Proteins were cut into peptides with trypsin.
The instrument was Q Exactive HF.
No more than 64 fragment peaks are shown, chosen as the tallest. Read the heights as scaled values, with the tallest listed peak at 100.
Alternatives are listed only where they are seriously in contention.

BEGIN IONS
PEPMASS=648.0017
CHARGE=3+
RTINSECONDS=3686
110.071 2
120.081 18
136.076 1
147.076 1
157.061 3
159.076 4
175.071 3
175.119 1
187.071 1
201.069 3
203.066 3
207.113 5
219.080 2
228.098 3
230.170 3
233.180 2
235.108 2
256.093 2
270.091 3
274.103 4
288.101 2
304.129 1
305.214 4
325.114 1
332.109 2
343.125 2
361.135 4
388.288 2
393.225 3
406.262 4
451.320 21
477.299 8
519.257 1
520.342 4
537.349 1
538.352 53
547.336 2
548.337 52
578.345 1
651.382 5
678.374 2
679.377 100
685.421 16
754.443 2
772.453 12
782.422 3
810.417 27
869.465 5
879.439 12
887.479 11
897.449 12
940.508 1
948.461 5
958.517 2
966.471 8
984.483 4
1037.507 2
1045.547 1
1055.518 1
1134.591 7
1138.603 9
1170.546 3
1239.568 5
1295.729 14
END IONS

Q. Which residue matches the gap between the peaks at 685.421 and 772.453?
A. Observed difference: 87.032. Matching residue: serine (S). Residue mass: 87.032.

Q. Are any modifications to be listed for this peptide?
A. Yes, the peptide carries a TMTpro tag on the N-terminus and a TMTpro tag on K13.

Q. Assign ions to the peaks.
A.
Imm-F 120.08
int SS-CO 147.08
int SS-H2O 157.06
int SA 159.08
int SS 175.07
int AD 187.07
int MS-H2O 201.07
int DS 203.07
int SF-CO 207.11
int MS 219.08
int SF 235.11
int SAD-H2O 256.09
int SAD 274.10
tag ion 305.21
int SSAD 361.14
b1 406.26
y1 451.32
b2 477.30
a3 520.34
y2 538.35
b3 548.34
a4 651.38
b4 679.38
y3 685.42
y4-H2O 754.44
y4 772.45
a5 782.42
b5 810.42
y5-H2O 869.47
b6-H2O 879.44
y5 887.48
b6 897.45
y6-H2O 940.51
y6 958.52
b7-H2O 966.47
b7 984.48
b8-H2O 1037.51
y7 1045.55
b8 1055.52
b9 1170.55
b10-H2O 1239.57

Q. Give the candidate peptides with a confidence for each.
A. [TMTpro]-TAAMMSSADSFSK[TMTpro] (confidence 99%)

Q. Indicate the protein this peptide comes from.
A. Syntaxin-binding protein 5 (Stxbp5, Q9WU70), residues 1123 to 1135.

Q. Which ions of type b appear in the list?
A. b1, b2, b3, b4, b5, b6, b7, b8 and b9.